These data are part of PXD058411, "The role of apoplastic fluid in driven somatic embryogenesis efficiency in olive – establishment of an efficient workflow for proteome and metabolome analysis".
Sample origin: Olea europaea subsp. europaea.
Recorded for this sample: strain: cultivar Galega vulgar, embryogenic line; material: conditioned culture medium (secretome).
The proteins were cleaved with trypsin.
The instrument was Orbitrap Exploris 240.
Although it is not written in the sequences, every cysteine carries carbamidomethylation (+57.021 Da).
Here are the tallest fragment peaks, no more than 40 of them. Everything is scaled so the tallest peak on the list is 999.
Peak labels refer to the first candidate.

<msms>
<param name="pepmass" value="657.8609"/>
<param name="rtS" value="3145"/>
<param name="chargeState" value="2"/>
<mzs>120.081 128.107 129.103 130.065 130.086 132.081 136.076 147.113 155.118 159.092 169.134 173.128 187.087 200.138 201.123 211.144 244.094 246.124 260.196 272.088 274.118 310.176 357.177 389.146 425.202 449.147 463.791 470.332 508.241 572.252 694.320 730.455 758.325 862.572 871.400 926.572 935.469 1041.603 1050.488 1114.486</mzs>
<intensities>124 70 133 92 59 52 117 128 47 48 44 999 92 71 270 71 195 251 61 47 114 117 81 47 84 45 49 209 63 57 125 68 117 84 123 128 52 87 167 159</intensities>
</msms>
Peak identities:
- y1-18, 129.103
- y1-17, 130.086
- y1, 147.113
- imm. W, 159.092
- a2, 246.124
- y2, 260.196
- b2, 274.118
- b3, 389.146
- y8^2, 463.791
- y4, 470.332
- y6, 730.455
- y8-64, 862.572
- y8, 926.572
- y9, 1041.603
Top hit: SWDPVM(ox)IPLLK - almost certain, 99%
Theoretical neutral mass: 1313.7053 Da
Cleavages seen: 6 of 10
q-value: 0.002
Organism: Olea europaea
Residues the ladder does not order: S1-W2, P4-V5, M6-I7, P8-L9